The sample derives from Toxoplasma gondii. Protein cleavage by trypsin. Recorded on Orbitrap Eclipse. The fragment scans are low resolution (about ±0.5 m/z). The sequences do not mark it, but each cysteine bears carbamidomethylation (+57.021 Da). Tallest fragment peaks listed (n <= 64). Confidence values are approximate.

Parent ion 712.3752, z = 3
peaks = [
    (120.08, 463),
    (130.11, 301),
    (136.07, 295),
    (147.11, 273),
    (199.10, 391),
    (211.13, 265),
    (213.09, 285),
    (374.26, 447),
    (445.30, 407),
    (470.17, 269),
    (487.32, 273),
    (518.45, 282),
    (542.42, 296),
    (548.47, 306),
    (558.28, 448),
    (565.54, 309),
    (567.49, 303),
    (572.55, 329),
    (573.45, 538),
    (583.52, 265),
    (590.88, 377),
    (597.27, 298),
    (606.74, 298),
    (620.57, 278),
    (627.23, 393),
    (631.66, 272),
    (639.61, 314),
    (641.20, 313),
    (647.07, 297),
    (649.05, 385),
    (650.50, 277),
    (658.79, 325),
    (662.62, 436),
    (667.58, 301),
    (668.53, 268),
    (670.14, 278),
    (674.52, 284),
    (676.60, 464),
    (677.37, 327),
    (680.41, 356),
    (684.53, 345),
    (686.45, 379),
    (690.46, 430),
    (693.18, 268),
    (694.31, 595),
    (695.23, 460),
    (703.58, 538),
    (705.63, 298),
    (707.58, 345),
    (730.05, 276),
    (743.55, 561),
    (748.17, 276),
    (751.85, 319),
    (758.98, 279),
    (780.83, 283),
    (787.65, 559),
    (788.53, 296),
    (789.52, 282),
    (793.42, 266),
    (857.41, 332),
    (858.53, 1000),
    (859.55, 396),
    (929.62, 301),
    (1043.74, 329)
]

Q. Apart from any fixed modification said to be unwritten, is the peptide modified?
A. Yes (oxidation on M3 and oxidation on M11).

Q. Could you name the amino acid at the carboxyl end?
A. That is lysine (K).

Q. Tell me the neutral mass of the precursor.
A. The neutral mass is 2134.104 Da, from (m/z − 1.00728) × 3.

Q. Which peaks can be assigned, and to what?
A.
147.11	y1
573.45	y5
686.45	y6
787.65	y7
858.53	y8
929.62	y9
1043.74	y10
631.66	y12++
374.26	b3
487.32	b4
558.28	b5
639.61	b13++
788.53	y7 M+1
859.55	y8 M+1

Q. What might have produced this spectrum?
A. ILM[+15.9949]LAGSGDAM[+15.9949]NAATIAIIEK
Chance of being right: 0.99

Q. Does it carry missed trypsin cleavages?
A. None present.

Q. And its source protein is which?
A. K Homology domain-containing protein (TGME49_241170, S8FAG1), residues 964 to 984.

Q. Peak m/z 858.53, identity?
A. It is y8 at m/z 858.53: the last 8 residues (ATIAIIEK), charge 1+.

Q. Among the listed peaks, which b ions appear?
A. b3, b4, b5 and b13.